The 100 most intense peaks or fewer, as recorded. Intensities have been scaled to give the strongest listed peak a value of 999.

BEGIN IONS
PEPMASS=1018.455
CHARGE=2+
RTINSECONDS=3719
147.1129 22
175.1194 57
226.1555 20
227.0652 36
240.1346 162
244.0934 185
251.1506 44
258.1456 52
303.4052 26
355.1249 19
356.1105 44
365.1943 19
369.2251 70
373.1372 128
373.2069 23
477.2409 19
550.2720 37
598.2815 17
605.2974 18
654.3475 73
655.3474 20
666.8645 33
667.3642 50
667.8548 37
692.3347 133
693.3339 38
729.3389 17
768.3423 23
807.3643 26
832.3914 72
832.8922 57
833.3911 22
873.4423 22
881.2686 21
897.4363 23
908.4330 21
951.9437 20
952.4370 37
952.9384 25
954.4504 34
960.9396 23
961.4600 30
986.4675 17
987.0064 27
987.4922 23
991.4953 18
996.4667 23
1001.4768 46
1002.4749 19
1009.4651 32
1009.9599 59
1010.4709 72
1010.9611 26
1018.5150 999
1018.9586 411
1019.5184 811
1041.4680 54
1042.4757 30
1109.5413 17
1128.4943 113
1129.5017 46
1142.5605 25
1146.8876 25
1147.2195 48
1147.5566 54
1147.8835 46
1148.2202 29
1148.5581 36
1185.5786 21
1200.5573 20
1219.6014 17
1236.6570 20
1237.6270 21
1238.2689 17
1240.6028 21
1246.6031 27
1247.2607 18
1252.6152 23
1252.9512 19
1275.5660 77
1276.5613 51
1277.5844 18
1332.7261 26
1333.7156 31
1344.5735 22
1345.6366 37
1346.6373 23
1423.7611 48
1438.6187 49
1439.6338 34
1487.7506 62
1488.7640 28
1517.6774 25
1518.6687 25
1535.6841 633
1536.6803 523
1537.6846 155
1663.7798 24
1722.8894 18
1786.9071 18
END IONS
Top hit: DQEKPYFSSFDSGASTNR
Posterior probability: 99%
Theoretical neutral mass: 2034.8919 Da; Share of listed intensity explained: 45%; Backbone bonds with an ion: 13 of 17; Species: Homo sapiens; Stretches of unproven order: S9-F10, G13-A14, S15-N17
Identified fragments:
ion	m/z
y14	1535.68
y14 isotope	1536.68
b2	244.09
int(EK-H2O)	240.13
y14 2nd isotope	1537.68
y7	692.33
b3	373.14
y11	1128.49
y12	1275.57
y15 2+	832.39
prec-NH3 2+	1009.96
y1	175.12
y15 2+ isotope	832.89
y10	1041.47
int(EK)	258.15
y12 isotope	1276.56
y13	1438.62
y11 isotope	1129.50
b3-NH3	356.11
y7 isotope	693.33
y17-NH3 2+	952.44
b2-NH3	227.07
y13 isotope	1439.63
prec-H2O 2+	1009.47
y10 isotope	1042.48
y8	807.36
y14-H2O	1517.68
y17-NH3 2+ isotope	952.94
y14-H2O isotope	1518.67
y15	1663.78
y14 2+	768.34
y17 2+	960.94
y15 2+ 2nd isotope	833.39
b11	1344.57
b7	908.43
y17-H2O 2+	951.94
int(KP)	226.16
b3-H2O	355.12
y4	477.24
y6	605.30
b5	598.28

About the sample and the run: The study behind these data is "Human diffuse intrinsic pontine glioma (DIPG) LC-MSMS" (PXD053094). The origin of the sample is Homo sapiens. Whole-cell lysates of DIPG cells immunoprecipitated with anti-Flag affinity gel, eluates run on SDS-PAGE, Coomassie-stained bands excised, in-gel digested and analysed by LC-MS/MS on a Q Exactive HF; database search against human UniProt at 1% FDR. Sample details: material: anti-Flag immunoprecipitate from whole-cell lysate; extract: Flag affinity pull-down, SDS-PAGE gel bands. Digestion enzyme: trypsin. The mass spectrometer used was Q Exactive HF, with HCD as the fragmentation method.